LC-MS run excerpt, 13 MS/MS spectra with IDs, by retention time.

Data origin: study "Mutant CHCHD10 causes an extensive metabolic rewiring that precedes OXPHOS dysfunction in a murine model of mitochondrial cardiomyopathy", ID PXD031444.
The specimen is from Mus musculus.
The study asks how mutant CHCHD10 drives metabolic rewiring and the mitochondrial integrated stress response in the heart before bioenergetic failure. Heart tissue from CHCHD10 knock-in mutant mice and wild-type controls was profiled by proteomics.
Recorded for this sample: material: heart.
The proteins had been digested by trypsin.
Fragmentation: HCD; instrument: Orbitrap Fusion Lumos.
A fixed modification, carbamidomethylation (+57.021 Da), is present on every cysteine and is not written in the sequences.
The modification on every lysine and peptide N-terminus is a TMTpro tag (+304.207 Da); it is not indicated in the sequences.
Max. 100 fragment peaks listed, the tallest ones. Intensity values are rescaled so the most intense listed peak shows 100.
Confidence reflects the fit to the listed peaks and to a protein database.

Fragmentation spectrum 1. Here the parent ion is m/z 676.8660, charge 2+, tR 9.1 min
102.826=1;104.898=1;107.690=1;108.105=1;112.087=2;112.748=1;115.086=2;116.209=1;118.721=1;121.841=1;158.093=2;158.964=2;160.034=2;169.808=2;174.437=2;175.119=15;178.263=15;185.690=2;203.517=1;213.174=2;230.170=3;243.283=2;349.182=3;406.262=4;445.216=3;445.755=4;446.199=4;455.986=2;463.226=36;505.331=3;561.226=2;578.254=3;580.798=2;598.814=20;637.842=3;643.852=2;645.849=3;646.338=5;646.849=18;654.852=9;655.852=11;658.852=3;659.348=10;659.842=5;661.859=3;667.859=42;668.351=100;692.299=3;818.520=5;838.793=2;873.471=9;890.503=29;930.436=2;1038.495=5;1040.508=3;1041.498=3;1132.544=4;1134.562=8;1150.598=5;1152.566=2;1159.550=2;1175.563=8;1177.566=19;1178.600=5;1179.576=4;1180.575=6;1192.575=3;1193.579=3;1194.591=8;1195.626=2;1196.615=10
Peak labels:
y1 175.119
y3 349.182
y4 463.226
y5 578.254
y6 692.299
b1 406.262
b2 505.331
b5 890.503
b5++ 445.755
b8 1178.600
y1-NH3 158.093
y4-H2O 445.216
y4-NH3 446.199
y5-NH3 561.226
y8-NH3 930.436
b5-NH3 873.471
b8-H2O++ 580.798
prec-H2O++ 667.859
prec-NH3++ 668.351
R-NH3 immonium 112.087
Candidate: TVRNDNSSR (99%)
Precursor mass error: +3.4 ppm | Share of listed intensity explained: 53% | Backbone bonds with an ion: 7 of 8 | Observed mass: 1351.717 Da | Order taken from the database: none

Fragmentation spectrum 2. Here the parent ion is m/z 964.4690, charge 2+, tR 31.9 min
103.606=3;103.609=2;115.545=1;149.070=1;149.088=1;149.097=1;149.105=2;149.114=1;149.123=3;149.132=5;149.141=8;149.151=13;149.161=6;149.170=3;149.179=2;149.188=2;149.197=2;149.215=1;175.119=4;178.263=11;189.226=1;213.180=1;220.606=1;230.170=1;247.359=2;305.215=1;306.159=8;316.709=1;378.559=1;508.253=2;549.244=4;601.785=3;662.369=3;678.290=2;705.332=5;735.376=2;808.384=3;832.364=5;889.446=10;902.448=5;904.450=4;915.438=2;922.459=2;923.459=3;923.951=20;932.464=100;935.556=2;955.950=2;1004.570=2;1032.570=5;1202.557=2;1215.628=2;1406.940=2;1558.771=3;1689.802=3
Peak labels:
y1 175.119
y2 306.159
y4 549.244
y5 678.290
b3 662.369
b6 1032.570
y7-CH4SO 832.364
y10-CH4SO 1202.557
b11-CH4SO 1558.771
b12-CH4SO 1689.802
a6 1004.570
prec-CH4SO++ 932.464
prec-NH3++ 955.950
intact tag 305.215
Candidate: VEEVRDAM[Oxidation]ENEMR (90%)
Precursor mass error: +7.0 ppm | Share of listed intensity explained: 50% | Backbone bonds with an ion: 6 of 12 | Observed mass: 1926.923 Da | Order taken from the database: V1-E3, V4-D6, A7-M8, N10-E11

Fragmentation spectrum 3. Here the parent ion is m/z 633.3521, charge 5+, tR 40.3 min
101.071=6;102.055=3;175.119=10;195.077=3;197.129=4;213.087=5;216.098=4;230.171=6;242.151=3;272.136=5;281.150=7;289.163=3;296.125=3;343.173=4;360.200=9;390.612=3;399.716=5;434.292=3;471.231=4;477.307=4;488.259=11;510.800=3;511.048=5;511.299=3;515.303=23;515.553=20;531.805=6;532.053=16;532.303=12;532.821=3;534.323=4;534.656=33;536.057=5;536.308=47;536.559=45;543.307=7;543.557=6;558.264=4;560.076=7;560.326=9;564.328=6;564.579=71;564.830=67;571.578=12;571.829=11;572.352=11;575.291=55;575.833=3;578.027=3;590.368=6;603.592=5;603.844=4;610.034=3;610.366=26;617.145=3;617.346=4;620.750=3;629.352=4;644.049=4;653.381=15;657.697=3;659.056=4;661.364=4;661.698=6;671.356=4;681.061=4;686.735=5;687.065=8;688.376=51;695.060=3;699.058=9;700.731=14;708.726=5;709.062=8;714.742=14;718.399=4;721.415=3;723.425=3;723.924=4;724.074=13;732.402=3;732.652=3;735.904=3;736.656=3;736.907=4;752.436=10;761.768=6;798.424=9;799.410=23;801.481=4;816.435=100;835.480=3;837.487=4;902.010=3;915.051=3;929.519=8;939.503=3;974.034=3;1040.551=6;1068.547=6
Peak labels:
y1 175.119
y2 289.163
y3 360.200
y4 488.259
y5 575.291
y6 688.376
y7 816.435
y8 929.519
b2+++ 390.612
b3+++ 434.292
b4+++ 477.307
b6++ 801.481
b6+++ 534.656
b7+++ 572.352
b8++ 915.051
b8+++ 610.366
b9+++ 653.381
y2-NH3 272.136
y3-NH3 343.173
y4-NH3 471.231
y5-NH3 558.264
y7-H2O 798.424
y7-NH3 799.410
y7-H2O++ 399.716
y9-H2O 1040.551
Q immonium 101.071
E immonium 102.055
Candidate: KKMEGDLNEM[Oxidation]EIQLSQANR (90%)
Precursor mass error: +7.8 ppm | Share of listed intensity explained: 40% | Backbone bonds with an ion: 15 of 18 | Observed mass: 3161.724 Da | Order taken from the database: K1-K2, G5-D6, M10-E11

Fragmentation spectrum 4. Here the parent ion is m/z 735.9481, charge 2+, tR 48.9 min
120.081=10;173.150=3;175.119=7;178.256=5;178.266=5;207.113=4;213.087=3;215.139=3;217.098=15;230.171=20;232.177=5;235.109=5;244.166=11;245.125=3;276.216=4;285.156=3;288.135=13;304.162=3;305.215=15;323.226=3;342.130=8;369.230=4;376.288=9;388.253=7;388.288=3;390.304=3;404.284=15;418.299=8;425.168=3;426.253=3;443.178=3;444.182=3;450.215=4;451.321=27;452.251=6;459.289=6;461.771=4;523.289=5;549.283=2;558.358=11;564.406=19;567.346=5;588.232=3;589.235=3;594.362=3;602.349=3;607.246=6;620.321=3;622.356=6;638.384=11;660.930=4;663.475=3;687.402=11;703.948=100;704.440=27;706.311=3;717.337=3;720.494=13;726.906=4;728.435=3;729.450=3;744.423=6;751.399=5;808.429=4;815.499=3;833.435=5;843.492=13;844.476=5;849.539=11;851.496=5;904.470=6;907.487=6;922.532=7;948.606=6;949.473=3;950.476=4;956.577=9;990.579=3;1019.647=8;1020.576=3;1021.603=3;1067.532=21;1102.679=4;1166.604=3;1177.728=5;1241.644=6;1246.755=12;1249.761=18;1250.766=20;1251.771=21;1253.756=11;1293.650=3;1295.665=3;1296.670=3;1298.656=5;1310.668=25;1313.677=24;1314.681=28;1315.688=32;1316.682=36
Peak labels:
y1 451.321
y2 564.406
y3 663.475
y4 720.494
y5 849.539
y6 948.606
y7 1019.647
b1 452.251
b2 523.289
b3 622.356
b4 751.399
b5 808.429
b6 907.487
b7 1020.576
b2-CH4SO 459.289
b3-CH4SO 558.358
b4-CH4SO 687.402
b5-CH4SO 744.423
b6-CH4SO 843.492
b7-CH4SO 956.577
a3 594.362
prec-CH4SO++ 703.948
intact tag 305.215
Candidate: M[Oxidation]AVEGVLK (90%)
Precursor mass error: +3.0 ppm | Share of listed intensity explained: 33% | Backbone bonds with an ion: 7 of 7 | Observed mass: 1469.882 Da | Order taken from the database: none

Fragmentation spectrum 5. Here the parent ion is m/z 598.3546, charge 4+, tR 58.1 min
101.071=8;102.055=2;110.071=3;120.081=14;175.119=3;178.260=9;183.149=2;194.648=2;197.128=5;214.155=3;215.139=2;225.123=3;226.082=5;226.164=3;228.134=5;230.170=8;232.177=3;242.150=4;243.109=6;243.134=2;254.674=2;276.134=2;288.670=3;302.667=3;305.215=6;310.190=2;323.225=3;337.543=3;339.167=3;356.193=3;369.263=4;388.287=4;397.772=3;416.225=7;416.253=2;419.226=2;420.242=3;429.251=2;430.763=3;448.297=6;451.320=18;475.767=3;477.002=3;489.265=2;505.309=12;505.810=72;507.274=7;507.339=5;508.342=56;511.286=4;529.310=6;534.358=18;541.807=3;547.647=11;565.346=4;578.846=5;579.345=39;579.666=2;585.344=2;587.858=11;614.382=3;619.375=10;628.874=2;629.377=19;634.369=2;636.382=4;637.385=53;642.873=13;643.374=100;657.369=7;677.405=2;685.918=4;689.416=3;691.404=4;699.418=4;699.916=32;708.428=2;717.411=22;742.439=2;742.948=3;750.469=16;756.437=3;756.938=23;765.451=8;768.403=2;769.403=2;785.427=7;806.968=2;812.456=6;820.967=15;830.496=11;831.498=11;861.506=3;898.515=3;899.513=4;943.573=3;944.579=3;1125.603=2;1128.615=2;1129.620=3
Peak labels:
y1 451.320
y1++ 226.164
y2 508.342
y2++ 254.674
y3 637.385
y4 750.469
b1++ 369.263
b2++ 397.772
b3++ 448.297
b4++ 505.810
b5++ 579.345
b6++ 643.374
b7++ 699.916
b8++ 756.938
b9++ 820.967
y3-H2O 619.375
y3-H2O++ 310.190
y5-NH3 861.506
y5-H2O++ 430.763
b6-H2O++ 634.369
b7-NH3++ 691.404
b9-NH3++ 812.456
QL-CO internal 214.155
LE-CO internal 215.139
LE-H2O internal 225.123
LN internal 228.134
QL internal 242.150
NQ internal 243.109
LE internal 243.134
FQ internal 276.134
QLN internal 356.193
Q immonium 101.071
E immonium 102.055
F immonium 120.081
intact tag 305.215
Candidate: KGTDFQLNQLEGK (99%)
Precursor mass error: +4.4 ppm | Share of listed intensity explained: 62% | Backbone bonds with an ion: 12 of 12 | Observed mass: 2389.389 Da | Order taken from the database: none

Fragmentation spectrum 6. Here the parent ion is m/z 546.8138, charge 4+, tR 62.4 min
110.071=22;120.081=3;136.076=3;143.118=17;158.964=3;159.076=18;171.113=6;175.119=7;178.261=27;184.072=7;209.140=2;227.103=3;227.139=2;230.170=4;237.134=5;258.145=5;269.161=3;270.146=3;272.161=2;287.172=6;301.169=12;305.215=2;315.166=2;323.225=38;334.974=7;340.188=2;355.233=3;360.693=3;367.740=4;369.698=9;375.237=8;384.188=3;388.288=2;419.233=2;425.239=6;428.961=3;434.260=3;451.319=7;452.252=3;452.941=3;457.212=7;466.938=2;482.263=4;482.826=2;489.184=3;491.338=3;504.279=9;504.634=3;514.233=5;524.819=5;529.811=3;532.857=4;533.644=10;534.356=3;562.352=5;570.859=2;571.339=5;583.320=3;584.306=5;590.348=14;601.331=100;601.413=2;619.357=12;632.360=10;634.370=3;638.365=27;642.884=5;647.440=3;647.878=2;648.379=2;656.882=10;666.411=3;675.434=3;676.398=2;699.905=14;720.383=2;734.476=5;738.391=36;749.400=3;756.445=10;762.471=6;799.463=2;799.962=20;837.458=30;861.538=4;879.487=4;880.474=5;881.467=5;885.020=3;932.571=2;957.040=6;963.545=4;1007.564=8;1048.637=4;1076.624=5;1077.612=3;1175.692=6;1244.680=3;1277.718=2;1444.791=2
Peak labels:
y1 175.119
y3 375.237
y4 504.279
y5 601.331
y5++ 301.169
y6 738.391
y6++ 369.698
y7 837.458
y7++ 419.233
y9 1007.564
y5-H2O 583.320
y5-NH3 584.306
y6-H2O 720.383
y6-H2O++ 360.693
IGS internal 258.145
GIGS internal 315.166
PEL internal 340.188
H immonium 110.071
intact tag 305.215
Candidate: TGIGSGLSLSGIVHPELSR (90%)
Precursor mass error: +1.2 ppm | Share of listed intensity explained: 36% | Backbone bonds with an ion: 7 of 18 | Observed mass: 2183.226 Da | Order taken from the database: T1-S10, G11-I12, L17-S18

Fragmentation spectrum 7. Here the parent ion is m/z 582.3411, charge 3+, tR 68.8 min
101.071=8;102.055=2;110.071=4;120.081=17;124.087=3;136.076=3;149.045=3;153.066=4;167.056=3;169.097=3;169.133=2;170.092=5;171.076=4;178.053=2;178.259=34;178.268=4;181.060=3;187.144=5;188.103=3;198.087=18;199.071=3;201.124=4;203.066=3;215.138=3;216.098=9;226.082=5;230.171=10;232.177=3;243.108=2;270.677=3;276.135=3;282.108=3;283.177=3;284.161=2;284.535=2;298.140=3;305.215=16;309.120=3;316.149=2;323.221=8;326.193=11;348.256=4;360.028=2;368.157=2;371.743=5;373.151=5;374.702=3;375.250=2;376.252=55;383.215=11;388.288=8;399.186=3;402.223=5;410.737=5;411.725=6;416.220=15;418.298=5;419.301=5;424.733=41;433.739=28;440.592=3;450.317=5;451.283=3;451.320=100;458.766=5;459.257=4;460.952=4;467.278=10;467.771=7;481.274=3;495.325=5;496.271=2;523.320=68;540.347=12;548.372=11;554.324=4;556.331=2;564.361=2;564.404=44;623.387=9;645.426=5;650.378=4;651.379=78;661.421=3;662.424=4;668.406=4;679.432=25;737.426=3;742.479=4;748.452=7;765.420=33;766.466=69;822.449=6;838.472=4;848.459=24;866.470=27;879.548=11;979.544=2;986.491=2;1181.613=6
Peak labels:
y1 451.320
y2 564.404
y3 679.432
y4 766.466
y5 879.548
b1 376.252
b2 523.320
b3 651.379
b4 765.420
b5 866.470
b8 1181.613
y3-H2O 661.421
y4-H2O 748.452
b5-H2O 848.459
a1 348.256
a2 495.325
a3 623.387
a4 737.426
a5 838.472
TL-CO internal 187.144
NT-CO internal 188.103
NT-H2O internal 198.087
LS internal 201.124
SD internal 203.066
TL internal 215.138
NT internal 216.098
QN internal 243.108
FQ internal 276.135
LSD-H2O internal 298.140
LSD internal 316.149
Q immonium 101.071
F immonium 120.081
intact tag 305.215
Candidate: AFQNTLSDLK (99%)
Precursor mass error: -0.1 ppm | Share of listed intensity explained: 63% | Backbone bonds with an ion: 9 of 9 | Observed mass: 1744.001 Da | Order taken from the database: none

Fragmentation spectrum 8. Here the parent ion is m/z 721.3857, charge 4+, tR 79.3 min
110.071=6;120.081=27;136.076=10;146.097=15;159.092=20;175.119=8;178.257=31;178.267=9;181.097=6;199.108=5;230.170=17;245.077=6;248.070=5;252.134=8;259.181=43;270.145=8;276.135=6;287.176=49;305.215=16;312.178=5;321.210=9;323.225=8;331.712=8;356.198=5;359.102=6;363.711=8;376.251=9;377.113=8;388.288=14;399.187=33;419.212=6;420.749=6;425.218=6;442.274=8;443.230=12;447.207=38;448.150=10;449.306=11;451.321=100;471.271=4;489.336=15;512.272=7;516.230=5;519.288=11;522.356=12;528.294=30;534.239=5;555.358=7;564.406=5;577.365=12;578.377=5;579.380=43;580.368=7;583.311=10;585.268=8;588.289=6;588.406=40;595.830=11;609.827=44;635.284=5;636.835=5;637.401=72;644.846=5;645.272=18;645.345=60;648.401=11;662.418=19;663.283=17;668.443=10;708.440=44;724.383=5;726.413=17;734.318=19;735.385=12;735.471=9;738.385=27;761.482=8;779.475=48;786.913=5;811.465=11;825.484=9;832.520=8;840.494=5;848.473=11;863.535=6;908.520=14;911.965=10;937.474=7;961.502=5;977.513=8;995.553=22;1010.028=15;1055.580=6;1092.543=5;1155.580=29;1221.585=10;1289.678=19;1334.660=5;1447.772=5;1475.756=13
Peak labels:
y1 451.321
y2 522.356
y3 579.380
y4 726.413
y4++ 363.711
y5 825.484
b1 442.274
b2 555.358
b3 668.443
b5 840.494
b5++ 420.749
b6++ 471.271
b7 1055.580
b7++ 528.294
b8++ 609.827
b9 1289.678
b9++ 645.345
b10 1475.756
b10++ 738.385
b11++ 786.913
b14++ 937.474
y4-CH4SO 662.418
y4-CH4SO++ 331.712
y5-CH4SO 761.482
y6-CH4SO 832.520
b7-H2O++ 519.288
b9-NH3++ 636.835
a10 1447.772
PTA-H2O internal 252.134
PTA internal 270.145
PTAE internal 399.187
PTAEI internal 512.272
PTAEIA internal 583.311
H immonium 110.071
Y immonium 136.076
W immonium 159.092
intact tag 305.215
Candidate: HLLGDTNYAWPTAEIAVM[Oxidation]GAK (90%)
Precursor mass error: -5.4 ppm | Share of listed intensity explained: 41% | Backbone bonds with an ion: 16 of 20 | Observed mass: 2881.514 Da | Order taken from the database: G4-D5, T12-E14, I15-A16
Apparently also in the isolation window: ALVFQPVTELKDQTDFEHR [z=4] - y1 175.119, y2 312.178, b2 489.336, y4 588.289, b3 588.406, b4 735.471, b5 863.535

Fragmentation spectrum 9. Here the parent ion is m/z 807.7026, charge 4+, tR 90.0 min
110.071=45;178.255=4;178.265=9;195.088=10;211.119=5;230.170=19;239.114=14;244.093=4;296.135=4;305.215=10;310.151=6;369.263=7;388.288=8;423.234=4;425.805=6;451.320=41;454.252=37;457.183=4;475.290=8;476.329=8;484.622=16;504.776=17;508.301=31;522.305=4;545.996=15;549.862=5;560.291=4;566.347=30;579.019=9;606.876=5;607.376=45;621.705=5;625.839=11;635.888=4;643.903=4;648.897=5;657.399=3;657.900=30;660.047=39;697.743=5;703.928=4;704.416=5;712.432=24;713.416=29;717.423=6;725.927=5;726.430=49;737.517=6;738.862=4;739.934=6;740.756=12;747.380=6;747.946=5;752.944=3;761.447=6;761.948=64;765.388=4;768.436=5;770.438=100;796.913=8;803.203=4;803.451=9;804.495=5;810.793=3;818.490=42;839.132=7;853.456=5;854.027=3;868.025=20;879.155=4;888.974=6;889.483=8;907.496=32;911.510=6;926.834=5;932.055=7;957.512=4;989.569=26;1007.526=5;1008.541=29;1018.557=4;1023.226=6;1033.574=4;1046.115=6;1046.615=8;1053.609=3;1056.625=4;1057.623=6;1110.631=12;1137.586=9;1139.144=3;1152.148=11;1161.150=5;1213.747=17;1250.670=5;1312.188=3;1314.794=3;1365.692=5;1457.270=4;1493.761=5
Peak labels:
y1 451.320
y2 566.347
y3 713.416
y4 770.438
y5 907.496
y5++ 454.252
y6 1008.541
y6++ 504.776
y7 1137.586
y8 1250.670
y8++ 625.839
y9 1365.692
y10 1493.761
y10++ 747.380
y11++ 796.913
y12++ 853.456
y13++ 888.974
y14++ 957.512
b1 737.517
b1++ 369.263
b2++ 425.805
b3++ 476.329
b4++ 549.862
b5 1213.747
b5++ 607.376
b6 1314.794
b6++ 657.900
b7++ 726.430
b7+++ 484.622
b8++ 761.948
b8+++ 508.301
b9++ 818.490
b9+++ 545.996
b10++ 868.025
b10+++ 579.019
b11++ 932.055
b11+++ 621.705
b12++ 989.569
b12+++ 660.047
b13++ 1046.115
b13+++ 697.743
b14++ 1110.631
b14+++ 740.756
b15++ 1161.150
b17+++ 839.132
y5-H2O 889.483
y7-H2O++ 560.291
y10-NH3++ 738.862
b6-H2O++ 648.897
b7-H2O++ 717.423
b8-H2O++ 752.944
b15-H2O++ 1152.148
prec-H2O++++ 803.203
prec-NH3++++ 803.451
HG internal 195.088
TH-CO internal 211.119
TH internal 239.114
QD internal 244.093
THG internal 296.135
THA internal 310.151
THAL internal 423.234
HGFD internal 457.183
H immonium 110.071
intact tag 305.215
b13++ 13C 1046.615
Candidate: KLTFDTHALVQDLETHGFDK (99%)
Precursor mass error: +0.2 ppm | Share of listed intensity explained: 84% | Backbone bonds with an ion: 19 of 19 | Observed mass: 3226.781 Da | Order taken from the database: none

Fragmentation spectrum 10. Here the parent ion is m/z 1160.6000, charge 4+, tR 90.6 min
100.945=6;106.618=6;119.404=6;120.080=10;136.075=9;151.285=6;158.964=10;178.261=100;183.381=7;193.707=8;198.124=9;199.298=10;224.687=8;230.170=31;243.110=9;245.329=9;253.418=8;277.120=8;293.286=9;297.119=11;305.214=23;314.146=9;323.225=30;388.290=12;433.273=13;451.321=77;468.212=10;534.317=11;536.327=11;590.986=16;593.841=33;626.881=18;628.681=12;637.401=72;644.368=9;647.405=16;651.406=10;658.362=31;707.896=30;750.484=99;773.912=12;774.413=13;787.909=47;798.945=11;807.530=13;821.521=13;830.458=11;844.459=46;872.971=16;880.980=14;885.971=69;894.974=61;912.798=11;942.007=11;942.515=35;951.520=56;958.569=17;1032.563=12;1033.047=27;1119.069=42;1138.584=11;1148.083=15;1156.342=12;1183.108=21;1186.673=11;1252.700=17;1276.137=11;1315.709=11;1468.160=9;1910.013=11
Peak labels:
y1 451.321
y2 637.401
y3 750.484
y4 821.521
b4++ 536.327
b5 1186.673
b5++ 593.841
b6 1315.709
b6++ 658.362
b7++ 707.896
b8++ 787.909
b9++ 844.459
b10++ 894.974
b11++ 951.520
b12++ 1033.047
b14++ 1119.069
b16++ 1183.108
y8-CH4SO 1252.700
b10-H2O++ 885.971
b11-H2O++ 942.515
b15-H2O++ 1138.584
prec-NH3++++ 1156.342
NQ internal 243.110
FE internal 277.120
ANQ internal 314.146
F immonium 120.080
Y immonium 136.075
intact tag 305.214
Candidate: YNGKDEVCLTLYGDGAANQGQIFEAYNM[Oxidation]AALWK (90%)
Precursor mass error: +7.8 ppm | Share of listed intensity explained: 60% | Backbone bonds with an ion: 15 of 32 | Observed mass: 4638.371 Da | Order taken from the database: Y1-K4, G13-D14, G15-A16, A17-A29

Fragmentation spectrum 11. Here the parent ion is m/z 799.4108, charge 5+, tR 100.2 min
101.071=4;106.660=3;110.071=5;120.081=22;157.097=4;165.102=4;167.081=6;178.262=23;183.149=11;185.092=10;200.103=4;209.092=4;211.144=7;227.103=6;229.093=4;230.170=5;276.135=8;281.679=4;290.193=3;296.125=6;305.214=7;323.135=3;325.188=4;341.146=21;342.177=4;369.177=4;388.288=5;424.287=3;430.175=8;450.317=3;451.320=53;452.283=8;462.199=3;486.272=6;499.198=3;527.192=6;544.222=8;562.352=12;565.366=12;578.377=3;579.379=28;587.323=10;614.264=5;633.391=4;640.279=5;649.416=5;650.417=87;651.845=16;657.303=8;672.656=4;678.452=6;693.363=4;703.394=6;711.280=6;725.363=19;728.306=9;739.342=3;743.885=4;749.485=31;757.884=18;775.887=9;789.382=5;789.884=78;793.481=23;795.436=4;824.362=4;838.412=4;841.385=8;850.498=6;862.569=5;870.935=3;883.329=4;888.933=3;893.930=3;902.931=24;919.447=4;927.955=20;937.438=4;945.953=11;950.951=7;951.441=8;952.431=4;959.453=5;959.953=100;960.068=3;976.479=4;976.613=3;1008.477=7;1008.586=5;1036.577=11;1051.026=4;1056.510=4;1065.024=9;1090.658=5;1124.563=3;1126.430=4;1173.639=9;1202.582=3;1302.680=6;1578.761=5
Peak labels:
y1 451.320
y2 579.379
y2++ 290.193
y3 650.417
y4 749.485
y5 862.569
y6 976.613
y7 1090.658
y10++ 703.394
y12++ 795.436
b1 452.283
b2 565.366
b3 678.452
b4 793.481
b5 850.498
b6 1036.577
b7 1173.639
b7++ 587.323
b8 1302.680
b8++ 651.845
b9++ 725.363
b10 1578.761
b10++ 789.884
b11++ 838.412
b12++ 902.931
b13++ 959.953
b14++ 1008.477
b15++ 1065.024
b17++ 1202.582
y2-NH3 562.352
y2-NH3++ 281.679
y3-NH3 633.391
b12-H2O++ 893.930
b13-H2O++ 950.951
b13-NH3++ 951.441
b15-NH3++ 1056.510
a1 424.287
a6 1008.586
PS-CO internal 157.097
PS-H2O internal 167.081
PL-CO internal 183.149
PS internal 185.092
AQ internal 200.103
EP-H2O internal 209.092
PL internal 211.144
EP internal 227.103
NN internal 229.093
FQ internal 276.135
PEN-H2O internal 323.135
NPL internal 325.188
PEN internal 341.146
NNL internal 342.177
PSPS internal 369.177
PSMN internal 430.175
PLFQ internal 486.272
PSMNN internal 544.222
PSPSMN internal 614.264
PSMNNL internal 657.303
Q immonium 101.071
H immonium 110.071
F immonium 120.081
intact tag 305.214
Candidate: FILDGWHEM[Oxidation]EPENPLFQPSPSMNNLVAQK (99%)
Precursor mass error: +2.0 ppm | Share of listed intensity explained: 78% | Backbone bonds with an ion: 24 of 28 | Observed mass: 3992.018 Da | Order taken from the database: F16-Q17, P18-S19, P20-M22

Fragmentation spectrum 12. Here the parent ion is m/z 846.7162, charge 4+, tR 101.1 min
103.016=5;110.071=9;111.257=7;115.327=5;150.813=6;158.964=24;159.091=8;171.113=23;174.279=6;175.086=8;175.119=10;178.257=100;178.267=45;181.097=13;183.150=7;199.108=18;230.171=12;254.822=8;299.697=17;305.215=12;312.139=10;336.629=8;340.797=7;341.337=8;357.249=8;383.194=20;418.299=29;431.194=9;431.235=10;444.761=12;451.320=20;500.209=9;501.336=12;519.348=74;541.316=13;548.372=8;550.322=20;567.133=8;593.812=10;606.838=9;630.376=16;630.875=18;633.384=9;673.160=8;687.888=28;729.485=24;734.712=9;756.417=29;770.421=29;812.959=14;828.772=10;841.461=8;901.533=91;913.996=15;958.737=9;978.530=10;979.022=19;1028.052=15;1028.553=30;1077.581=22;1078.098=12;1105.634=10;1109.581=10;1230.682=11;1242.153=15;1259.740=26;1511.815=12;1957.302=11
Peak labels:
y1 175.119
y4 431.235
y7 770.421
y9 1259.740
y9++ 630.376
y10++ 687.888
y11 1511.815
y11++ 756.417
y12++ 812.959
y13++ 913.996
y15++ 1028.052
y16++ 1077.581
y19++ 1242.153
b1 418.299
b2 519.348
b4 729.485
b6 901.533
b9 1230.682
b2-H2O 501.336
IG internal 171.113
TP-H2O internal 181.097
TP internal 199.108
PIGD internal 383.194
VEW[Oxidation] internal 431.194
H immonium 110.071
W immonium 159.091
intact tag 305.215
y9++ 13C 630.875
y15++ 13C 1028.553
Candidate: LTPIGDPTMVVEW[Oxidation]LHDGKPLEAANR (95%)
Precursor mass error: +4.5 ppm | Share of listed intensity explained: 55% | Backbone bonds with an ion: 14 of 24 | Observed mass: 3382.836 Da | Order taken from the database: P3-I4, G5-D6, P7-M9, V11-E12, G17-K18, P19-E21, A22-N24

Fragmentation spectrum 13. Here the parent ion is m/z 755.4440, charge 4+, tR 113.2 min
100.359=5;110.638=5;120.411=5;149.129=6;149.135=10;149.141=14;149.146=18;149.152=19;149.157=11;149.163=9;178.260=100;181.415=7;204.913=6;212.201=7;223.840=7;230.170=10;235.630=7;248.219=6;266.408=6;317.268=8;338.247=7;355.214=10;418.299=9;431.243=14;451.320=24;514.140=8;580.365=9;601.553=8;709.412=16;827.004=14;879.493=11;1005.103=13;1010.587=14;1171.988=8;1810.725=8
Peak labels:
y1 451.320
y2 580.365
y9++ 827.004
y12++ 1005.103
b1 418.299
b3 709.412
b6 1010.587
b5-H2O 879.493
Candidate: LYQSTLLQDGLKDLLEEK (90%)
Precursor mass error: -0.0 ppm | Share of listed intensity explained: 25% | Backbone bonds with an ion: 6 of 17 | Observed mass: 3017.747 Da | Order taken from the database: Y2-Q3, S4-L6, L7-D9, G10-E16